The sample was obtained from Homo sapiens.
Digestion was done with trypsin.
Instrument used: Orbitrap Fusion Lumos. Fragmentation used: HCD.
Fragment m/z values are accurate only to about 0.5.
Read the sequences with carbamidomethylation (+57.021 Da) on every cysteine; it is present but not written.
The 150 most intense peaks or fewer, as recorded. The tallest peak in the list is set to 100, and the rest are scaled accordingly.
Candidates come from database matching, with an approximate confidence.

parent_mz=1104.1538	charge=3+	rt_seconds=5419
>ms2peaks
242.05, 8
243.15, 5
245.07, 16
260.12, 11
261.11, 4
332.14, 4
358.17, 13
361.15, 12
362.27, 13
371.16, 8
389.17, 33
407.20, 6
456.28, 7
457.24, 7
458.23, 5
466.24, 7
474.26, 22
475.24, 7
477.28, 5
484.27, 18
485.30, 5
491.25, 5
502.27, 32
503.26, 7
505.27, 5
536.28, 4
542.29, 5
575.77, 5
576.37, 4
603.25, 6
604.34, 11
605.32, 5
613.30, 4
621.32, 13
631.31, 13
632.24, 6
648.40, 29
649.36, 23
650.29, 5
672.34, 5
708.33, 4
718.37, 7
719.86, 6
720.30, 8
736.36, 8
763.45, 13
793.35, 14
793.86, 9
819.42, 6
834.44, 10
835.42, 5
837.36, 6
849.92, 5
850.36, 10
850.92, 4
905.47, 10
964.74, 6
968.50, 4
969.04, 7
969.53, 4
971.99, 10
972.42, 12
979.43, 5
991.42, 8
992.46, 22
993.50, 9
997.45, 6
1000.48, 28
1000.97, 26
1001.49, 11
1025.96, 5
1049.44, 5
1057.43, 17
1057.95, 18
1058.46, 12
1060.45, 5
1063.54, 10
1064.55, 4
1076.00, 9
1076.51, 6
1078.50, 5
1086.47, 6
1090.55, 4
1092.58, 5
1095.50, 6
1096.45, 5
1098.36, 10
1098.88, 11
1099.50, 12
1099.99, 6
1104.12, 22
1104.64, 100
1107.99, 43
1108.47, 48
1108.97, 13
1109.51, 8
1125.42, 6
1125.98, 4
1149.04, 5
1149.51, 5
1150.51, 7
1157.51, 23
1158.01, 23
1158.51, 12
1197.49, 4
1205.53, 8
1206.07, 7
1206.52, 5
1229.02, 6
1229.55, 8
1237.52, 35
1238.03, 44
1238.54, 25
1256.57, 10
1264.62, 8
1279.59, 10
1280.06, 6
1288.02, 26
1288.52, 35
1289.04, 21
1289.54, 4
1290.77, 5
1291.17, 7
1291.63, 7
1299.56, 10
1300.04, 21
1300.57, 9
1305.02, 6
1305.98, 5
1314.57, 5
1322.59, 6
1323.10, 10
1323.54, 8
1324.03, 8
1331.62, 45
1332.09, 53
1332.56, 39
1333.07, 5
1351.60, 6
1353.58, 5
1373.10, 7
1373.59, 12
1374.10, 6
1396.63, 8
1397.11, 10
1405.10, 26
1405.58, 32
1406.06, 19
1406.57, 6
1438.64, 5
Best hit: GSDELFSTCVTNGPFIM[Oxidation]SSNSASAAN[Deamidated]GNDSKK (prob. 0.95)
Elemental formula: C135H212N38O55S2
Mass error: -0.2 ppm
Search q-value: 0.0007
Species: Homo sapiens
Observed mass: 3309.440 Da
Residues the ladder does not order: G1-D3, G13-F15, G27-N28, S30-K32
Fragment annotation:
- 260.12: b3
- 362.27: y3
- 371.16: b4-H2O
- 389.17: b4
- 477.28: y4
- 484.27: b5-H2O
- 485.30: b5-H2O M+1
- 502.27: b5
- 503.26: b5 M+1
- 631.31: b6-H2O or y6-NH3
- 648.40: y6
- 718.37: b7-H2O
- 736.36: b7
- 763.45: y7
- 793.35: y16^2+
- 819.42: b8-H2O
- 834.44: y8
- 835.42: y8 M+1
- 837.36: b8
- 849.92: y17^2+
- 905.47: y9
- 979.43: b9-H2O
- 992.46: y10
- 993.50: y10 M+1
- 997.45: b9
- 1000.48: y20^2+
- 1057.95: y21^2+
- 1063.54: y11
- 1064.55: y11 M+1
- 1078.50: b10-H2O
- 1108.47: y22^2+
- 1150.51: y12
- 1157.51: y23^2+
- 1197.49: b11
- 1238.03: y24^2+
- 1264.62: y13
- 1288.52: y25^2+
- 1331.62: y26^2+
- 1405.58: y27^2+
- 1438.64: y15